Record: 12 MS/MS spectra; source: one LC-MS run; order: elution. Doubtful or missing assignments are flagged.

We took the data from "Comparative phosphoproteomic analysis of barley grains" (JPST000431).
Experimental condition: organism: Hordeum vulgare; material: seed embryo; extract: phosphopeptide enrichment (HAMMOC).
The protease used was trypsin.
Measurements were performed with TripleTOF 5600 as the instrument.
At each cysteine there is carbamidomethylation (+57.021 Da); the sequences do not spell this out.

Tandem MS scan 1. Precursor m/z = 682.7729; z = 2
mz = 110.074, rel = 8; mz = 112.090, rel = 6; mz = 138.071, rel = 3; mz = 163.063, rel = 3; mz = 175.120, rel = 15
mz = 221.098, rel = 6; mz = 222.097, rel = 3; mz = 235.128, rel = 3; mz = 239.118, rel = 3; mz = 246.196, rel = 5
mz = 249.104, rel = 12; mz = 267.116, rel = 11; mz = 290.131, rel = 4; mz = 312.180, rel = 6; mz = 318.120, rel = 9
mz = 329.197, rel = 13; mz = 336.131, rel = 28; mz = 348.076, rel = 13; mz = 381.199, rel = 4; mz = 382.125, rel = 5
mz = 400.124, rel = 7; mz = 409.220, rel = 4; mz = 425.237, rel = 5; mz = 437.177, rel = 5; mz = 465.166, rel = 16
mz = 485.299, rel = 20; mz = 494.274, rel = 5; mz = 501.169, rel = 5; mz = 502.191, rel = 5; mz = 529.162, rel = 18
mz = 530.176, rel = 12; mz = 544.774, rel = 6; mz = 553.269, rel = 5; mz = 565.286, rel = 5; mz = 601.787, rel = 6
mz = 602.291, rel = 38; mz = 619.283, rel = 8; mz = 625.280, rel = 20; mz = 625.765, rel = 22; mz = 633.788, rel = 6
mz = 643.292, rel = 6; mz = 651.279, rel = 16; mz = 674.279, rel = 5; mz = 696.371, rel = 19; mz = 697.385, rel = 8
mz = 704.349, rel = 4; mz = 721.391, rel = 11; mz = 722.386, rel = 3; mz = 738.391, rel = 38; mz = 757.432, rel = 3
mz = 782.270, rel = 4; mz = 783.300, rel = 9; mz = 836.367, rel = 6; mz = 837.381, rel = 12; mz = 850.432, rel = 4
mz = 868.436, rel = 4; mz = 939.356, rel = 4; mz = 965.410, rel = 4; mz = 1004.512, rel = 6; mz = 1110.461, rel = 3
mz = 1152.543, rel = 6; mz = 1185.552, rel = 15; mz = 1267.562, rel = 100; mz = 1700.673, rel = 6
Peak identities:
  175.12 y1 +R
  485.30 y4 +PGR
  836.37 y7 +PSS[+79.9663]
  965.41 y8 +E
  400.12 b3 +DM[+15.9949]H
  529.16 b4 +E
  738.39 y7-H3PO4
  1004.51 y9-H3PO4
  382.13 b3-H2O
  465.17 b4-CH4SO
  782.27 b7-H3PO4
  501.17 a4
  633.79 precursor-H3PO4(2+)
  110.07 imm. H
Sequence: DM[+15.9949]HEPSS[+79.9663]PGRR [likely, 65%] or DM[+15.9949]HEPS[+79.9663]SPGRR [unlikely, 30%]
The fragments leave the site open.

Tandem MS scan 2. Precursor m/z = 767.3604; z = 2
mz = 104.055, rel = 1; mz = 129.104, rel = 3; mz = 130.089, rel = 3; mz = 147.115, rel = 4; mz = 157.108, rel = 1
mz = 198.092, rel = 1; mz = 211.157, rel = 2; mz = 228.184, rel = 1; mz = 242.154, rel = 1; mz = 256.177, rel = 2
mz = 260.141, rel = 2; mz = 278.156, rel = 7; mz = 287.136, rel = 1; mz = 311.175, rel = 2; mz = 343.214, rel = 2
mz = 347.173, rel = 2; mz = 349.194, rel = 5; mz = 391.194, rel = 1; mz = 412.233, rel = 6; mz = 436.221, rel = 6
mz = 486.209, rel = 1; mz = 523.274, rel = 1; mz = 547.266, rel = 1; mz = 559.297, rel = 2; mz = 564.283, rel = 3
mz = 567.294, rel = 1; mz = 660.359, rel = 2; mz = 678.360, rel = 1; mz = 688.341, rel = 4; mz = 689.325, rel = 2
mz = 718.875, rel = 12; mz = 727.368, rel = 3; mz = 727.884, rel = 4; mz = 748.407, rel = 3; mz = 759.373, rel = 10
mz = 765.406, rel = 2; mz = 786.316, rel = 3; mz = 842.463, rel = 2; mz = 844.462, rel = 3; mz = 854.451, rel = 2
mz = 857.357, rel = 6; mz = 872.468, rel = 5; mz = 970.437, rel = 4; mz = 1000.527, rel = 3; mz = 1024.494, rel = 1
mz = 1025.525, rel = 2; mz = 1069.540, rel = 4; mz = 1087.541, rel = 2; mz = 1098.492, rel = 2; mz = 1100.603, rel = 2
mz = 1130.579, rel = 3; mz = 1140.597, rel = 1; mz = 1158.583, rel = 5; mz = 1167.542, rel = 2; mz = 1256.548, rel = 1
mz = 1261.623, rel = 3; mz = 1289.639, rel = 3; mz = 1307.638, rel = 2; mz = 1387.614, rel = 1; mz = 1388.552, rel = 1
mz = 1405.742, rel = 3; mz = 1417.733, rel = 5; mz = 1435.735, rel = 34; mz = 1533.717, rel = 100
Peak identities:
  147.12 y1 +K
  278.16 y2 +M
  349.19 y3 +A
  436.22 y4 +S
  564.28 y5 +Q
  748.41 y7 +AL
  1024.49 y9 +FE
  256.18 b2 +RV
  343.21 b3 +S
  786.32 b6 +S[+79.9663]FE
  857.36 b7 +A
  970.44 b8 +L
  1098.49 b9 +Q
  1256.55 b11 +SA
  1387.61 b12 +M
  129.10 y1-H2O
  130.09 y1-NH3
  260.14 y2-H2O
  547.27 y10-H3PO4(2+)
  412.23 b4-H3PO4
  559.30 b5-H3PO4
  688.34 b6-H3PO4
  759.37 b7-H3PO4
  872.47 b8-H3PO4
  1000.53 b9-H3PO4
  1087.54 b10-H3PO4
  1167.54 b10-H2O
  1158.58 b11-H3PO4
  1289.64 b12-H3PO4
  228.18 a2
  1533.72 precursor
  287.14 internal QSA
  104.06 imm. M
Sequence: RVSS[+79.9663]FEALQSAMK [probable, 85%] or RVS[+79.9663]SFEALQSAMK [unlikely, 15%]
The fragments leave the site open.

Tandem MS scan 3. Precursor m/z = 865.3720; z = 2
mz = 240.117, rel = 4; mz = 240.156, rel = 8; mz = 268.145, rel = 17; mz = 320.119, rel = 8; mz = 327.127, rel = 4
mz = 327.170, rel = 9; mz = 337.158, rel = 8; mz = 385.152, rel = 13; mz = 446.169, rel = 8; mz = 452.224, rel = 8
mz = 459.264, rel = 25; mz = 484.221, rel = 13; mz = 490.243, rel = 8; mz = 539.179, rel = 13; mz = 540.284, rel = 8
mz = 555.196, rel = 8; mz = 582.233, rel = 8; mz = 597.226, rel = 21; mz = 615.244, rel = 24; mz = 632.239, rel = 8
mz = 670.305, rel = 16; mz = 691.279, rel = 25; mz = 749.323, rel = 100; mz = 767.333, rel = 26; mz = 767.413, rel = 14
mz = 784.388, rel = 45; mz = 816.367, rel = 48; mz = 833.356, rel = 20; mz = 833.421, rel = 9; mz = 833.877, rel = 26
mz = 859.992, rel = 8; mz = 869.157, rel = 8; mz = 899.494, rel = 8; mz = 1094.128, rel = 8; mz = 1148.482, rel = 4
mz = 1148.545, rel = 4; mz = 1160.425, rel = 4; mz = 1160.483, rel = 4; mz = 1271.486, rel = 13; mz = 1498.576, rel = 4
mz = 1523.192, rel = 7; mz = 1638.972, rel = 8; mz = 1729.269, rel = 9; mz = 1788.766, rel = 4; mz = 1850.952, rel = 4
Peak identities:
  459.26 y4
  1148.55 y10
  268.15 b2 +[-17.0265]-QR
  1271.49 b10
  1498.58 b12 +NL
  337.16 b3-H3PO4
  484.22 b4-H3PO4
  670.31 b6-H3PO4
  816.37 precursor-H3PO4(2+)
Sequence: [-17.0265]-QRS[+79.9663]FADM[+15.9949]LQDNLGR [probable, 90%]

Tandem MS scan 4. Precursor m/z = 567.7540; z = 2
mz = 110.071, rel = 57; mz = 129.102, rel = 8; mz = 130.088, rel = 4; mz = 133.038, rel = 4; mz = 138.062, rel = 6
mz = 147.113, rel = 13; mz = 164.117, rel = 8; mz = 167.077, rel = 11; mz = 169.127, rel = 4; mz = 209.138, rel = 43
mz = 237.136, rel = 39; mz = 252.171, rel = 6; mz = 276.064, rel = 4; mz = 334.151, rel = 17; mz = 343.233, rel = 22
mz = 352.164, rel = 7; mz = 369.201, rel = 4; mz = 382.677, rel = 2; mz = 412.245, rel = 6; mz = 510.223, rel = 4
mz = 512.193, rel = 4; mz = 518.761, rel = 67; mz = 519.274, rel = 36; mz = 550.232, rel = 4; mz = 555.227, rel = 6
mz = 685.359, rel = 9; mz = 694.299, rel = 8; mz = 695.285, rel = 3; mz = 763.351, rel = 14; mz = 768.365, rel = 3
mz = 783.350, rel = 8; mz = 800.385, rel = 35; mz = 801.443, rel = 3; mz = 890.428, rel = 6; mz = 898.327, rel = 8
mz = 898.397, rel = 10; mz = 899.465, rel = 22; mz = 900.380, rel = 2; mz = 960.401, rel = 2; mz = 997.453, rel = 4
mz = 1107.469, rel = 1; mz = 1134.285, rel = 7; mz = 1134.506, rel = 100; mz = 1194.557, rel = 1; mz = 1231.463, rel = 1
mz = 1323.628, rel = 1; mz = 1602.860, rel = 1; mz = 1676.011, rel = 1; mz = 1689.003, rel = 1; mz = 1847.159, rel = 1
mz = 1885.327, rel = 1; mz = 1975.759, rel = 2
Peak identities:
  147.11 y1 +K
  343.23 y3 +PV
  510.22 y4 +S[+79.9663]
  783.35 y6 +CI
  997.45 y8 +VD
  237.14 b2 +HV
  352.16 b3 +D
  512.19 b4 +C
  129.10 y1-H2O
  130.09 y1-NH3
  685.36 y6-H3PO4
  800.39 y7-H3PO4
  899.47 y8-H3PO4
  334.15 b3-H2O
  694.30 b6-H3PO4
  890.43 b8-H3PO4
  209.14 a2
  518.76 precursor-H3PO4(2+)
  1134.51 precursor
  276.06 internal DC
  110.07 imm. H
Sequence: HVDCIS[+79.9663]PVK [confident, 99%]

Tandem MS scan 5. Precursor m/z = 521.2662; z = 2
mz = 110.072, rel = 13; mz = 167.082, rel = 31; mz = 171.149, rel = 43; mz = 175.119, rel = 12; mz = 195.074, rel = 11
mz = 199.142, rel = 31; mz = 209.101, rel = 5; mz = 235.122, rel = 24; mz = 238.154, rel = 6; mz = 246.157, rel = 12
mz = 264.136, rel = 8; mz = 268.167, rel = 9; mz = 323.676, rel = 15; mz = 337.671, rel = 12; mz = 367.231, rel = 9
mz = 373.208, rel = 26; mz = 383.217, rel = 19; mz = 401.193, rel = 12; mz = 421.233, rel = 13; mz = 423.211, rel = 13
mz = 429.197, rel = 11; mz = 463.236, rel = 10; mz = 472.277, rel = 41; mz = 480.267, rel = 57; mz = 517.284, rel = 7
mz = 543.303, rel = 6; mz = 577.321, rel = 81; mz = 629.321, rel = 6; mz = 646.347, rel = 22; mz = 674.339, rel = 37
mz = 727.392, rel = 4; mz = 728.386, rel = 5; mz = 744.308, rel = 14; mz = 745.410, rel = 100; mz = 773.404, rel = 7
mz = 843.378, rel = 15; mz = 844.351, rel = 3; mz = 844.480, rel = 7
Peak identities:
  175.12 y1 +R
  246.16 y2 +A
  383.22 y3 +H
  480.27 y4 +P
  577.32 y5 +P
  744.31 y6 +S[+79.9663]
  843.38 y7 +V
  199.14 b2 +VV
  463.24 y4-NH3
  646.35 y6-H3PO4
  323.68 y6-H3PO4(2+)
  745.41 y7-H3PO4
  373.21 y7-H3PO4(2+)
  844.48 y8-H3PO4
  367.23 b4-H3PO4
  171.15 a2
  472.28 precursor-H3PO4(2+)
  209.10 internal HA
  110.07 imm. H
Sequence: VVVS[+79.9663]PPHAR [confident, 99%]

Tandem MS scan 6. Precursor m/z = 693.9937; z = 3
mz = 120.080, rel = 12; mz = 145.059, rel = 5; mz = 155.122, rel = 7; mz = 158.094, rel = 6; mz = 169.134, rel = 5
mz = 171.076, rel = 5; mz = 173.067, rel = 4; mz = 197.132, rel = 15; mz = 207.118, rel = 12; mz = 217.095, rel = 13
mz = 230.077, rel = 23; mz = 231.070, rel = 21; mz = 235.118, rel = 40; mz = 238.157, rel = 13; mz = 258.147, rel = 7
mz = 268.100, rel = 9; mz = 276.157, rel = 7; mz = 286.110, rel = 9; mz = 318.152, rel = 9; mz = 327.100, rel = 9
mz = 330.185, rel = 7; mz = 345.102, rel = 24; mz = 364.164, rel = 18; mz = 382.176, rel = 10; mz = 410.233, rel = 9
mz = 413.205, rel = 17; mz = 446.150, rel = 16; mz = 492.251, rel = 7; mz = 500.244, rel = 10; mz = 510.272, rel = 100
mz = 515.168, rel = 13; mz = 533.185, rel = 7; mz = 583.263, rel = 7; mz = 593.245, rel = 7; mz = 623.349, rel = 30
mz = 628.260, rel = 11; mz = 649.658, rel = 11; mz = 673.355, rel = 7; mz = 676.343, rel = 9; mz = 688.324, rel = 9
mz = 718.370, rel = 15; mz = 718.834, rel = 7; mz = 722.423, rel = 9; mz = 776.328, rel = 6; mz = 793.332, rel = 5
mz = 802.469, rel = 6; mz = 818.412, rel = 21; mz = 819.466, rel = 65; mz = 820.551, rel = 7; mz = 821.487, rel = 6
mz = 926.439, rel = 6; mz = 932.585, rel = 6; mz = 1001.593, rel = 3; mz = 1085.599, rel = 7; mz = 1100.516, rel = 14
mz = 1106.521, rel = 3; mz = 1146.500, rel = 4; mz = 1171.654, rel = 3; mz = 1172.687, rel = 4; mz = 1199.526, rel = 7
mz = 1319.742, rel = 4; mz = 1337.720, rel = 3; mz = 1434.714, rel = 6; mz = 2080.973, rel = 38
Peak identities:
  276.16 y2 +EK
  510.27 y4 +PH
  623.35 y5 +L
  722.42 y6 +V
  819.47 y7 +P
  410.23 y7(2+)
  1434.71 y12
  230.08 b3 +GGD
  345.10 b4 +D
  446.15 b5 +T
  533.19 b6 +S
  793.33 b8 +IF
  258.15 y2-H2O
  492.25 y4-H2O
  1001.59 y9-H3PO4
  515.17 b6-H2O
  628.26 b7-H2O
  688.32 precursor-NH3(3+)
  235.12 internal PH
  120.08 imm. F
Sequence: GGDDTSIFSTS[+79.9663]LPVLPHEK [possible, 45%] or GGDDTSIFS[+79.9663]TSLPVLPHEK [unlikely, 25%] or GGDDTSIFST[+79.9663]SLPVLPHEK [unlikely, 25%]
The fragments leave the site open.

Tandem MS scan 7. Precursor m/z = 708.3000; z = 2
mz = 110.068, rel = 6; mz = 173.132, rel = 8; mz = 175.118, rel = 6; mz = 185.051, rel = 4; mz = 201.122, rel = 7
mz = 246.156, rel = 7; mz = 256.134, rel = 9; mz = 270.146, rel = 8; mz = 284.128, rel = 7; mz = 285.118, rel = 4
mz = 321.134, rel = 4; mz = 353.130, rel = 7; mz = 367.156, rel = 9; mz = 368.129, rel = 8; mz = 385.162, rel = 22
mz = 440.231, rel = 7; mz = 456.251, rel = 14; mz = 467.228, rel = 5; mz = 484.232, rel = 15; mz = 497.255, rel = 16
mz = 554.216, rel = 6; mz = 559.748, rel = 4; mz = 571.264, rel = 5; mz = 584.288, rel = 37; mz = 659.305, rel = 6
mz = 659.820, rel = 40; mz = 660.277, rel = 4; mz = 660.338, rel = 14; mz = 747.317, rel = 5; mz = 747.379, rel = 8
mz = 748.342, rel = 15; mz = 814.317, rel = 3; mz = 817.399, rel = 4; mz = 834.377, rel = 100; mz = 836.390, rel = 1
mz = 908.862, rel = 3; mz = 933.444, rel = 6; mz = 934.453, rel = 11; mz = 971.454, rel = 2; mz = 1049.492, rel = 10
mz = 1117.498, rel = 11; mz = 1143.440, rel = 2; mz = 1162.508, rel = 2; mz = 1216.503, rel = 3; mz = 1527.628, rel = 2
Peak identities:
  175.12 y1 +R
  246.16 y2 +A
  440.23 y4 +GH
  497.26 y5 +G
  584.29 y6 +S
  834.38 y8 +SY
  933.44 y9 +V
  467.23 y9(2+)
  201.12 b2 +SL
  1117.50 y11-H3PO4
  270.15 b3-H3PO4
  484.23 b5-H3PO4
  571.26 b6-H3PO4
  659.31 precursor-H3PO4(2+)
  110.07 imm. H
Sequence: SLS[+79.9663]DVSYSGGHAR [probable, 95%]

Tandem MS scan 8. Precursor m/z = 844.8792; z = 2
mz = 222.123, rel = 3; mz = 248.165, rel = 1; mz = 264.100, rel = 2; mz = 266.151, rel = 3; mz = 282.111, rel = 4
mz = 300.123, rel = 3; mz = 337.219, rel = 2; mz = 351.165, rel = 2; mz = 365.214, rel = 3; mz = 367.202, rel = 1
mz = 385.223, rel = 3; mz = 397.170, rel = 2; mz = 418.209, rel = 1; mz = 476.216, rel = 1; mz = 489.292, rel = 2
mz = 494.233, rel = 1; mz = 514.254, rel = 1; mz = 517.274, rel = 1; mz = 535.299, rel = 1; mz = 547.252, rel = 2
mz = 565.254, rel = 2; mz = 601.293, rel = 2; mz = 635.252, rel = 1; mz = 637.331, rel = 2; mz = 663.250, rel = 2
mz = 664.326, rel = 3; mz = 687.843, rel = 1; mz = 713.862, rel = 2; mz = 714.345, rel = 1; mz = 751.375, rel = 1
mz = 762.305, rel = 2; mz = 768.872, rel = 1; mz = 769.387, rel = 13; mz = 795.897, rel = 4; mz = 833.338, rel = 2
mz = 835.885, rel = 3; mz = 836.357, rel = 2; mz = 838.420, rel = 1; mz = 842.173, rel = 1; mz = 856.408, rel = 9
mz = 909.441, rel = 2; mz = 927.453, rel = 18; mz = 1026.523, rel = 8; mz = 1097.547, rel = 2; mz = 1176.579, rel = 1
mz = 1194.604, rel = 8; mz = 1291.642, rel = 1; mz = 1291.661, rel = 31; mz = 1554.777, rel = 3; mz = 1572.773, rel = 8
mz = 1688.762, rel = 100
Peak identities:
  248.17 y2 +TK
  385.22 y3 +H
  514.25 y4 +E
  601.29 y5 +S
  769.39 y7 +PA
  856.41 y8 +S
  927.45 y9 +A
  1026.52 y10 +V
  1097.55 y11 +A
  1194.60 y12 +P
  1291.66 y13 +P
  663.25 b6
  762.31 b7 +V
  833.34 b8 +A
  367.20 y3-H2O
  751.38 y7-H2O
  838.42 y8-H2O
  909.44 y9-H2O
  1176.58 y12-H2O
  637.33 y13-H2O(2+)
  687.84 y14-H3PO4(2+)
  300.12 b3-H3PO4
  397.17 b4-H3PO4
  494.23 b5-H3PO4
  565.25 b6-H3PO4
  664.33 b7-H3PO4
  795.90 precursor-H3PO4(2+)
  835.89 precursor-H2O(2+)
  836.36 precursor-NH3(2+)
  266.15 internal PPA
Sequence: [+42.0106]-SST[+79.9663]PPAVASPASEHTK [likely, 70%] or [+42.0106]-S[+79.9663]STPPAVASPASEHTK [unlikely, 20%] or [+42.0106]-SS[+79.9663]TPPAVASPASEHTK [unlikely, 10%]
The fragments leave the site open.

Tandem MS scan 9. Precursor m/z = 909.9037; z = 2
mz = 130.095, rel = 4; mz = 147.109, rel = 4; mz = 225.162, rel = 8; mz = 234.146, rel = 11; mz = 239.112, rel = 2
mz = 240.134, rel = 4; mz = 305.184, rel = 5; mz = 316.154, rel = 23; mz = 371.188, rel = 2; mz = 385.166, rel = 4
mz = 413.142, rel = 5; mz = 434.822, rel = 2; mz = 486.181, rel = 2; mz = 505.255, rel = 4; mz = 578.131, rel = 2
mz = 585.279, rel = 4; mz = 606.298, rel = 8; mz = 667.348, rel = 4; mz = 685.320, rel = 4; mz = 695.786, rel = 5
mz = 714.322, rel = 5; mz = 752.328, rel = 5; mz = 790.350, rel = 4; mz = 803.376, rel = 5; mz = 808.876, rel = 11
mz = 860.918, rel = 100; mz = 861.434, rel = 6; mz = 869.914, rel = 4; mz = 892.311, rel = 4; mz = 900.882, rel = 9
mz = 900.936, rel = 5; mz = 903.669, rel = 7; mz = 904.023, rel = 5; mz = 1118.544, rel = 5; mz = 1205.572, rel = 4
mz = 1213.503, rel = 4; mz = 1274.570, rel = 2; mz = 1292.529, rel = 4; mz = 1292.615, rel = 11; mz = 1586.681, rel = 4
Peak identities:
  234.15 y2 +SK
  305.18 y3 +A
  505.26 y5 +AE
  606.30 y6 +T
  695.79 y13(2+)
  752.33 y14(2+) +I
  808.88 y15(2+) +L
  316.15 b3 +SDL
  803.38 b8
  1213.50 b11 +KS[+79.9663]D
  790.35 y8-H3PO4
  1118.54 y11-H3PO4
  1205.57 y12-H3PO4
  1292.62 y13-H3PO4
  585.28 b6-H2O
  714.32 b7-H2O
  860.92 precursor-H3PO4(2+)
  900.88 precursor-H2O(2+)
Sequence: SDLISSEAKS[+79.9663]DTAEASK [probable, 90%] or SDLISS[+79.9663]EAKSDTAEASK [unlikely, 5%]
The fragments leave the site open.

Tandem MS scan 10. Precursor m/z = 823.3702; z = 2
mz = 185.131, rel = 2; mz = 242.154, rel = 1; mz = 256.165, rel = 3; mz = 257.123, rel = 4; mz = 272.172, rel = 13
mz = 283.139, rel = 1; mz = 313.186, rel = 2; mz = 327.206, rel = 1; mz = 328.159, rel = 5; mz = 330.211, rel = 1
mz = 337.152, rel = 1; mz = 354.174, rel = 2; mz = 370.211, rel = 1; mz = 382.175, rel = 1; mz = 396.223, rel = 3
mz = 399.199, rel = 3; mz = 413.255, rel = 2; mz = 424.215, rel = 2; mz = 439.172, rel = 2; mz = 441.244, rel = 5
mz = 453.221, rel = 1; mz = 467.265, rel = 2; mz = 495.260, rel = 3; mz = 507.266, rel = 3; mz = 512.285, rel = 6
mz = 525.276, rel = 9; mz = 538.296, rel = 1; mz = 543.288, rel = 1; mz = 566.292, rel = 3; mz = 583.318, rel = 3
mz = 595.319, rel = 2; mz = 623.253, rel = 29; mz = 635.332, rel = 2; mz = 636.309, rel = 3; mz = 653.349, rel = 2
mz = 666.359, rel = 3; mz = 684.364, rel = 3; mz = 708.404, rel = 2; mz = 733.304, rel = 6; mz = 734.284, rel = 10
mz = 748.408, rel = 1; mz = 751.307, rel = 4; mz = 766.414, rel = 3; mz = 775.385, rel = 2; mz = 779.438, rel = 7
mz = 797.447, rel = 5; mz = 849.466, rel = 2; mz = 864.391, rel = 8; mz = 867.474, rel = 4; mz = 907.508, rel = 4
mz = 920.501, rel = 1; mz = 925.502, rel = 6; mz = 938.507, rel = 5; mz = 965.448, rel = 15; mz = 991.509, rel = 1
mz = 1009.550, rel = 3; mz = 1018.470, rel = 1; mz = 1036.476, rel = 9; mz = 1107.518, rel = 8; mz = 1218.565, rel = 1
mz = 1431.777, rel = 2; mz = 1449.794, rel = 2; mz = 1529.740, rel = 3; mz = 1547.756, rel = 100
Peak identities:
  272.17 y2 +PR
  439.17 y3 +S[+79.9663]
  313.19 b3 +NVV
  864.39 b8
  396.22 b4-H3PO4
  766.41 b8-H3PO4
Sequence: NVVT[+79.9663]VAEAQKSS[+79.9663]PR [likely, 80%] or NVVTVAEAQKS[+79.9663]S[+79.9663]PR [unlikely, 5%] or none of these [unlikely, 15%]
The fragments leave the site open.

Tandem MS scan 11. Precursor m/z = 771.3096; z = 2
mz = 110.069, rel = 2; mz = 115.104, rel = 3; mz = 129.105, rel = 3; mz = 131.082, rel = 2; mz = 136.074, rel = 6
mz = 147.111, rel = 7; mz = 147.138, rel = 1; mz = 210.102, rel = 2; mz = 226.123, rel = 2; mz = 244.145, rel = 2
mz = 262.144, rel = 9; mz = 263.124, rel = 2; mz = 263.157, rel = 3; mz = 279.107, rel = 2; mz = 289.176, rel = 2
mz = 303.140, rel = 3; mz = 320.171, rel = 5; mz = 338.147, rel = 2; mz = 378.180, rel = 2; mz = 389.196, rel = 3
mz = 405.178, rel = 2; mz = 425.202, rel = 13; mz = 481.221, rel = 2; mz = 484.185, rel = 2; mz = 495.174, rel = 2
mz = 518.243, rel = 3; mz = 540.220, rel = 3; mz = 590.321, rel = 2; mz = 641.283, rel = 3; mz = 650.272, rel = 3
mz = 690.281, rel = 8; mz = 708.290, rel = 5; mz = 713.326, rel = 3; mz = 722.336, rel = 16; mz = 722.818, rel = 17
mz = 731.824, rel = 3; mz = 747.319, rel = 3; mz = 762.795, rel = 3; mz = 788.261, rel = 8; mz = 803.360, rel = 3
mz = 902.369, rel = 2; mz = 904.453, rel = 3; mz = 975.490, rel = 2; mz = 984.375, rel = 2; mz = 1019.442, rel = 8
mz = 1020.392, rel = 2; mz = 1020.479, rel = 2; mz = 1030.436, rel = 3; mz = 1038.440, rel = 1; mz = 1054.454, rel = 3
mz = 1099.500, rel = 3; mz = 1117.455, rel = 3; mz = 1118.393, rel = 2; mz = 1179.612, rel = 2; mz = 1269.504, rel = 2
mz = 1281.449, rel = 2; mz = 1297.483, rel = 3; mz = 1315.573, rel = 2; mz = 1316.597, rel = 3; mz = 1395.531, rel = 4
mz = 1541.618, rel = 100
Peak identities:
  147.11 y1 +K
  262.14 y2 +D
  425.20 y3 +Y
  540.22 y4 +D
  641.28 y5 +T
  320.17 b2 +YR
  788.26 b6
  1395.53 b11
  1038.44 y9-NH3
  303.14 b2-NH3
  389.20 b3-H3PO4
  518.24 b4-H3PO4
  690.28 b6-H3PO4
  803.36 b7-H3PO4
  984.38 b8-H2O
  1019.44 b9-H3PO4
  722.34 precursor-H3PO4(2+)
  762.80 precursor-NH3(2+)
  1541.62 precursor
  495.17 internal TDYD
  136.07 imm. Y
Sequence: YRS[+79.9663]EGDITDYDK [confident, 99%]

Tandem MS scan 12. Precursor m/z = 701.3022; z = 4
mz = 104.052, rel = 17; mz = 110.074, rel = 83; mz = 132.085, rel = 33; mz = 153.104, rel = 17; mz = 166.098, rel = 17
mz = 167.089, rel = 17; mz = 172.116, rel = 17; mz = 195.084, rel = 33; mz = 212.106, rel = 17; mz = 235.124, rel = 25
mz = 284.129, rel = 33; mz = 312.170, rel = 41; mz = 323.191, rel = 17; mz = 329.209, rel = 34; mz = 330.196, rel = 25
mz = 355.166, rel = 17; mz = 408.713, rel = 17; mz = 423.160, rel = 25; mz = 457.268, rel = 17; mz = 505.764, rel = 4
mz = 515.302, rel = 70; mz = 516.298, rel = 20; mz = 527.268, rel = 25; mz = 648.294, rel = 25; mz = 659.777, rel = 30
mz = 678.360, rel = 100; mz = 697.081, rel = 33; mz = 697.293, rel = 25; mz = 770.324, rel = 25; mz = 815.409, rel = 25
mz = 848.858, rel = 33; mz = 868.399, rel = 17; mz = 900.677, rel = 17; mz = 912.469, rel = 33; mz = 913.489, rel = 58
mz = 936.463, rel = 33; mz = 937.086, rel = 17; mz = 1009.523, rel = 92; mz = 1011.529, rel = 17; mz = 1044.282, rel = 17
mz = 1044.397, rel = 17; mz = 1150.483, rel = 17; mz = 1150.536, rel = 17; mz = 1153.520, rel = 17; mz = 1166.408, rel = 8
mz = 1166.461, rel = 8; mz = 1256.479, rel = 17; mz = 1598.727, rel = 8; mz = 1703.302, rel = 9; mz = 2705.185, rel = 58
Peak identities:
  515.30 y5
  678.36 y6 +Y
  815.41 y7 +H
  912.47 y8 +P
  1009.52 y9 +P
  1044.40 b9
  312.17 y3-NH3
  104.05 imm. M
  110.07 imm. H
Sequence: NCDQSRPADHTAMQT[+79.9663]PPHYSVPGR [likely, 65%] or NCDQS[+79.9663]RPADHTAMQTPPHYSVPGR [unlikely, 10%] or NCDQSRPADHT[+79.9663]AMQTPPHYSVPGR [unlikely, 10%]
The fragments leave the site open.